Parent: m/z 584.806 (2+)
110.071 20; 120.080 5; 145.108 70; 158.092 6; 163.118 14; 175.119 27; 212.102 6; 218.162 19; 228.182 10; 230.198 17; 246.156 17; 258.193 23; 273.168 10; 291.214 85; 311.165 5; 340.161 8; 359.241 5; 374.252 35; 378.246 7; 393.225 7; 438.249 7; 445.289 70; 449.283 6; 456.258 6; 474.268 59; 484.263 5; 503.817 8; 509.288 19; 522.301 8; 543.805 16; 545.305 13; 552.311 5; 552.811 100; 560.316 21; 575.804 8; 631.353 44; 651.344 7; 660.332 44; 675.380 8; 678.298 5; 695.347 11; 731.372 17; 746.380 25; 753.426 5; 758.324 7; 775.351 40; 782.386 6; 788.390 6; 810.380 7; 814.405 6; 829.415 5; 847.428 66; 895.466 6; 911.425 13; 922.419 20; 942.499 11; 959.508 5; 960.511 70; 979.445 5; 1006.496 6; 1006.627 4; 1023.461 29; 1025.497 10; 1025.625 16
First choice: (itraq4)-LTDADAM(ox)K(itraq4)
Reliability: 99%
Could also be: none close
Modifications: an iTRAQ 4-plex tag on the N-terminus, oxidation on M7 and an iTRAQ 4-plex tag on K8
Backbone bonds with an ion: 7 of 7
Protein's organism: Mus musculus
Precursor neutral mass: 1167.597 Da
Residues the ladder does not order: none
Matched peaks: 552.811 prec-CH4SO++ | 291.214 y1 | 145.108 cleaved tag | 445.289 y3-CH4SO | 847.428 y7-CH4SO | 474.268 b3 | 660.332 b5 | 631.353 y5-CH4SO | 374.252 y2-CH4SO | 746.380 y6-CH4SO | 258.193 b1 | 560.316 y4-CH4SO | 509.288 y3 | 230.198 a1 | 731.372 b6 | 911.425 y7 | 545.305 b4 | 695.347 y5 | 575.804 prec-H2O++ | 810.380 y6 | 438.249 y2 | 814.405 b7-CH4SO | 456.258 b3-H2O | 359.241 b2

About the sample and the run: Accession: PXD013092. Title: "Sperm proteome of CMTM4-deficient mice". The sample comes from Mus musculus. Sample conditions: material: sperm; itraq mix: Cmtm4 knockout and wild type. Proteins were proteolysed with trypsin. The data come from Q Exactive.